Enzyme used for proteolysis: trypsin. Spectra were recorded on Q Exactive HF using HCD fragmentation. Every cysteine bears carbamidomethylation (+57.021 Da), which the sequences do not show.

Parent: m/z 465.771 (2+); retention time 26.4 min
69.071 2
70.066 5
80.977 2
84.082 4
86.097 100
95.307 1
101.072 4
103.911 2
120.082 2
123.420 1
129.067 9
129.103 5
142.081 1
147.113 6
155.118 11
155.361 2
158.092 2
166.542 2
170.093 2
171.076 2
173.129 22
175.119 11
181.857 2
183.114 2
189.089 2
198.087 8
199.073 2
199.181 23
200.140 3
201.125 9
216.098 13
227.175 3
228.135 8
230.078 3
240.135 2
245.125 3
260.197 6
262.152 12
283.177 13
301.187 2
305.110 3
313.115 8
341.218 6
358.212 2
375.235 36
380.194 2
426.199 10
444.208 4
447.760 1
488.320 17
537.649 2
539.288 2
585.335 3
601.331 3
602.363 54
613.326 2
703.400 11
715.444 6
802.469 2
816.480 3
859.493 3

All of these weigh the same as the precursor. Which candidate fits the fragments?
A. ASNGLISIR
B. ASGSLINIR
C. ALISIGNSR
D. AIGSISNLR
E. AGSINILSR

E
Matched b and y ions per candidate: 4 for A, 4 for B, 3 for C, 3 for D and 10 for E.

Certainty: near certain, 99%
Matched peaks:
mz,ion
175.12,y1
262.15,y2
375.24,y3
488.32,y4
602.36,y5
715.44,y6
802.47,y7
859.49,y8
129.07,b2
216.10,b3
158.09,y1-NH3
245.13,y2-NH3
358.21,y3-NH3
585.34,y5-NH3
198.09,b3-H2O
426.20,b5-NH3
539.29,b6-NH3
101.07,a2
173.13,int. SI-CO
183.11,int. SI-H2O
199.18,int. IL-CO
200.14,int. IN-CO
201.13,int. SI
227.18,int. IL
228.14,int. IN
341.22,int. INI
86.10,L/I immonium